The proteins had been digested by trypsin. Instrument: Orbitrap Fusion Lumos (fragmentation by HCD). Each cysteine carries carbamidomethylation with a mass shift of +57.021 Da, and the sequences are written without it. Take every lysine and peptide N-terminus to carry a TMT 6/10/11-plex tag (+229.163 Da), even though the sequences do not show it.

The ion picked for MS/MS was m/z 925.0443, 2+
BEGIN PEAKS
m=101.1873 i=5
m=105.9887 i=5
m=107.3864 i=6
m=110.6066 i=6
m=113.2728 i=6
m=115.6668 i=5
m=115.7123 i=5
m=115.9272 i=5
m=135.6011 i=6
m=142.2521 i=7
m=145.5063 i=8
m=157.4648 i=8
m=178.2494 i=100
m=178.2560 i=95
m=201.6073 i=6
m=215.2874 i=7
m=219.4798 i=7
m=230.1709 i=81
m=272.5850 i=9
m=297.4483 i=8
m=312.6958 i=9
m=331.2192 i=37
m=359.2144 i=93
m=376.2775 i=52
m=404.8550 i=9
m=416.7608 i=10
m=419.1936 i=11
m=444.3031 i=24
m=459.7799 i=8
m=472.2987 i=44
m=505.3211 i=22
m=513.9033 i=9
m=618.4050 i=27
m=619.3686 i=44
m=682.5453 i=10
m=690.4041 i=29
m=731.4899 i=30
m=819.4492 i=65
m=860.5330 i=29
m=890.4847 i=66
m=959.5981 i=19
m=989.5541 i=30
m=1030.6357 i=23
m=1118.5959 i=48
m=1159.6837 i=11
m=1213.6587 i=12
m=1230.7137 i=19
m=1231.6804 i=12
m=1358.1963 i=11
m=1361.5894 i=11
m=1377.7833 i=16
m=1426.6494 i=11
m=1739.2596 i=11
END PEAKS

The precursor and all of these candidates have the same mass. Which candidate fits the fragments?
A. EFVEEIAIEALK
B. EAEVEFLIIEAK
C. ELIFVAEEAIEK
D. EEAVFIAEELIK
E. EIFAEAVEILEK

E (EIFAEAVEILEK).

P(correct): 99%
Peak identities: b1 at 359.2144 | cleaved tag at 230.1709 | b6 at 890.4847 | b5 at 819.4492 | y1 at 376.2775 | b8 at 1118.5959 | b2 at 472.2987 | b3 at 619.3686 | a1 at 331.2192 | y4 at 731.4899 | b7 at 989.5541 | b4 at 690.4041 | y5 at 860.5330 | y3 at 618.4050 | a2 at 444.3031 | y7 at 1030.6357 | y2 at 505.3211 | y9 at 1230.7137 | y6 at 959.5981 | y10 at 1377.7833 | b9 at 1231.6804 | y8 at 1159.6837 | internal FAEA at 419.1936